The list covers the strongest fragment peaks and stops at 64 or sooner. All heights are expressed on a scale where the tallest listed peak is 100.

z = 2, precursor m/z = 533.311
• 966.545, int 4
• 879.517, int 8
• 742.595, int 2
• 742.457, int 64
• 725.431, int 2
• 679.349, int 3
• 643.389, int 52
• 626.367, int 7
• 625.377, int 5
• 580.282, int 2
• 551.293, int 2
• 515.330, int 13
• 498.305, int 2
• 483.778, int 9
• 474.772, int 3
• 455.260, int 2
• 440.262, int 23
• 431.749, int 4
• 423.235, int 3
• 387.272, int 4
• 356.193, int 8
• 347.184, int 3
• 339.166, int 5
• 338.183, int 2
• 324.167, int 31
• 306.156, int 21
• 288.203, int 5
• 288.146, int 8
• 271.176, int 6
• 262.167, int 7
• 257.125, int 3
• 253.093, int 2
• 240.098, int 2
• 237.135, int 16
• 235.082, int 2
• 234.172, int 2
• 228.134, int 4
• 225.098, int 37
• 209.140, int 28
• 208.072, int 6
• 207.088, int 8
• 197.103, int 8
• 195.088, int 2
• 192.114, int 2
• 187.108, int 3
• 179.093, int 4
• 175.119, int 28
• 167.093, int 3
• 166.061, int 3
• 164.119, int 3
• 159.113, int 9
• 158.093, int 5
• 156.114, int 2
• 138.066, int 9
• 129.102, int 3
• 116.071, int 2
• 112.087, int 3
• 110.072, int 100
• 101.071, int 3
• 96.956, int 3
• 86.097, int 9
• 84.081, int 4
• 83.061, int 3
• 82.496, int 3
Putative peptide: VSHVQQVLR - very high
PTMs: none
Chemical formula: C46H80N16O13
Calculated monoisotopic mass: 1064.6091 Da
Bond coverage: 8 of 8
Peptide ends: one end was not made by the enzyme
What each peak is: 175.119 (y1); 288.203 (y2); 387.272 (y3); 515.330 (y4); 643.389 (y5); 742.457 (y6); 879.517 (y7); 440.262 (y7^2); 966.545 (y8); 483.778 (y8^2); 187.108 (b2); 324.167 (b3); 423.235 (b4); 551.293 (b5); 679.349 (b6); 158.093 (y1-17); 271.176 (y2-17); 498.305 (y4-17); 626.367 (y5-17); 725.431 (y6-17); 431.749 (y7-17^2); 474.772 (y8-18^2); 306.156 (b3-18); 159.113 (a2); 197.103 (int. SH-28); 207.088 (int. SH-18); 209.140 (int. HV-28); 225.098 (int. SH); 228.134 (int. VQ); 237.135 (int. HV); 257.125 (int. QQ); 356.193 (int. VQQ); 455.260 (int. VQQV); 86.097 (imm. L/I); 101.071 (imm. Q); 110.072 (imm. H); 112.087 (imm. R-17)

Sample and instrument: Proteolysis: trypsin. MS/MS fragmentation: HCD.